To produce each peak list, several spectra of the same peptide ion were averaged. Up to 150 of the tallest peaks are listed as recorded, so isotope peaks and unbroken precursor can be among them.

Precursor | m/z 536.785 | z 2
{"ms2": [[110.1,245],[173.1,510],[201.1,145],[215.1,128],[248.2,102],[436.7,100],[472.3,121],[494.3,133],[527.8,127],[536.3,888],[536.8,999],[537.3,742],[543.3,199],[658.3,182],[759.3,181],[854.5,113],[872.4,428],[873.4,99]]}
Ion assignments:
- immonium H, 110.1
- a2, 173.1
- b2, 201.1
- y2, 248.2
- y8 2+, 436.7
- y4, 472.3
- precursor-H2O 2+, 527.8
- y5, 543.3
- y6, 658.3
- y7, 759.3
- y8-H2O, 854.5
- y8, 872.4
- y8 iso1, 873.4
Potential peptides:
1) TVLTDASHTK [firm, 99%]
Modified residues: none
Formula: C45H77N13O17
Matched intensity: 47%
Order not fixed by the main ion series: T1-V2, S7-H8, T9-K10

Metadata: The material is from Rattus norvegicus. Fragmentation technique: CID. Fragment m/z values are accurate only to about 0.5.